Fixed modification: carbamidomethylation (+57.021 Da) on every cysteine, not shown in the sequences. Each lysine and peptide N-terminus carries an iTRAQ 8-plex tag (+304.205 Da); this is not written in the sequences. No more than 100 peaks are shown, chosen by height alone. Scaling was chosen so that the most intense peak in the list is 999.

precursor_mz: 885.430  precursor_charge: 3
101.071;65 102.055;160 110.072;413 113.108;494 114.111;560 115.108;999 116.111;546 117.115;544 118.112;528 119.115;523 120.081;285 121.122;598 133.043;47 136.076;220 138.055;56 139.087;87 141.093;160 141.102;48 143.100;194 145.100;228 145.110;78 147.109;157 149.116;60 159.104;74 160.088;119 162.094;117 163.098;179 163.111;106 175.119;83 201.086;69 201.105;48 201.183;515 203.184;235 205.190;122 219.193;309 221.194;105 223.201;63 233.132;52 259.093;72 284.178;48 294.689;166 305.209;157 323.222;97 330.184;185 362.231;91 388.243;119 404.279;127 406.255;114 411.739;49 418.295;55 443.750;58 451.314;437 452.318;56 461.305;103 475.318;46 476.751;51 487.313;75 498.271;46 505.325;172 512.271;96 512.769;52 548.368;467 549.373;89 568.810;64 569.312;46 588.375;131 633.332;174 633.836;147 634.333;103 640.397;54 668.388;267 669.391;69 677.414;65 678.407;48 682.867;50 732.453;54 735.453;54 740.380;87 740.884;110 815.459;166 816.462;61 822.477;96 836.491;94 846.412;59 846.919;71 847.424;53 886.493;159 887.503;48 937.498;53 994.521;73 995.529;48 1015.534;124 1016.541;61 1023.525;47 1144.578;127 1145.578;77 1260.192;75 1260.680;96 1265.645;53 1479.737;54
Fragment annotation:
115.108  tag reporter
121.122  tag reporter
114.111  tag reporter
116.111  tag reporter
117.115  tag reporter
118.112  tag reporter
119.115  tag reporter
113.108  tag reporter
451.314  y1
110.072  Imm-H
668.388  b3
136.076  Imm-Y
505.325  b2
294.689  y2++
815.459  b4
102.055  Imm-E
305.209  tag ion
588.375  y2
1144.578  b7
1015.534  b6
406.255  b1
822.477  y4
1145.578  b7 isotope
487.313  b2-H2O
994.521  y6
669.391  b3 isotope
101.071  Imm-Q
1016.541  b6 isotope
816.462  b4 isotope
452.318  y1 isotope
640.397  a3
937.498  y5
411.739  y4++
995.529  y6 isotope
133.043  Imm-C(cam)
Suggested sequence: TVYFAEEVQCEGN(+0.98)SFHK (99%)
Mods: deamidation on N13
Calculated monoisotopic mass: 2653.2944 Da
Bond coverage: 11 of 16
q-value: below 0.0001
Protein: Cysteine and glycine-rich protein 1 (CSRP1, P21291)
Order not fixed by the main ion series: A5-E6, V8-E11, S14-F15

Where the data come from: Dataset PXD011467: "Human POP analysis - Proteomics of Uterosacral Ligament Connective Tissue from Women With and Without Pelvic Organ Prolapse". Taxonomy: Homo sapiens. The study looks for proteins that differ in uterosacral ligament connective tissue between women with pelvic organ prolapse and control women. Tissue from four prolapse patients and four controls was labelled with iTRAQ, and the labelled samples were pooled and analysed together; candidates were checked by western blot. Sample conditions: material: uterosacral ligament connective tissue. The protein sample was treated with trypsin for digestion. The instrument used was Q Exactive.